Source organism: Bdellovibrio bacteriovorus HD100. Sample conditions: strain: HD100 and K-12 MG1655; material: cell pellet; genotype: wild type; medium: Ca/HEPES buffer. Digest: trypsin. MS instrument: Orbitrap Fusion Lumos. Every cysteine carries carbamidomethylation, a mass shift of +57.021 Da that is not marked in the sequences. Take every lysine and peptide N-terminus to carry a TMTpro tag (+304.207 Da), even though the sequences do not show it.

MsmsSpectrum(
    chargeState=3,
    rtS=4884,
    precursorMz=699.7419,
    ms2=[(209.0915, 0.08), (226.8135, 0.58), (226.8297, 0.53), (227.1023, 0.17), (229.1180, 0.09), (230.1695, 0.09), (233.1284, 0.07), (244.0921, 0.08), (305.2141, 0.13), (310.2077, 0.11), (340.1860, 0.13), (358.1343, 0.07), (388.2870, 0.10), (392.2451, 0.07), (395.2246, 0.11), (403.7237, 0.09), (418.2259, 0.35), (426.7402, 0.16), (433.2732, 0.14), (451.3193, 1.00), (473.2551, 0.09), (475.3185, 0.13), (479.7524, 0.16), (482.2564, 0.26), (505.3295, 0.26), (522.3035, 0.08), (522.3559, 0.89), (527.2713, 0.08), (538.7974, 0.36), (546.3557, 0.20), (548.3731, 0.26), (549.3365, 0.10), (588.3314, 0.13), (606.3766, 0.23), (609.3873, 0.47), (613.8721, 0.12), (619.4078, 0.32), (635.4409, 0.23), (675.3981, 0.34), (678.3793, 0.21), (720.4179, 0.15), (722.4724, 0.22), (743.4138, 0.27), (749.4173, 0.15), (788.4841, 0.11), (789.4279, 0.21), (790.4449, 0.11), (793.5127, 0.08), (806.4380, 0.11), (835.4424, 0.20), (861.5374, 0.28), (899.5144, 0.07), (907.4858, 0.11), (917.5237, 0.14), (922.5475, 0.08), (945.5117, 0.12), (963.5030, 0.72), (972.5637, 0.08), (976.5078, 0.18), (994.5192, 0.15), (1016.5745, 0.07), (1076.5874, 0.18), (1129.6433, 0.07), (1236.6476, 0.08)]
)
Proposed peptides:
1. SLTNDQIVEALSAK (prob. 99%)
PTMs: only the fixed ones
Chemical formula: C79[13C]14H159N19[15N]4O30
Calculated mass: 2096.1974 Da
Cleavages seen: 13 of 13
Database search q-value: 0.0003
From protein: Large ribosomal subunit protein bL12 (rplL, Q6MJ06)
Residues: 2-15
Protein's organism: Bdellovibrio bacteriovorus
Residues whose order the peaks leave open: none
Fragment assignments: 451.3193 y1; 522.3559 y2; 609.3873 y3; 722.4724 y4; 793.5127 y5; 922.5475 y6; 392.2451 b1; 505.3295 b2; 606.3766 b3; 720.4179 b4; 835.4424 b5; 963.5030 b6; 1076.5874 b7; 358.1343 int. NDQ; 305.2141 intact tag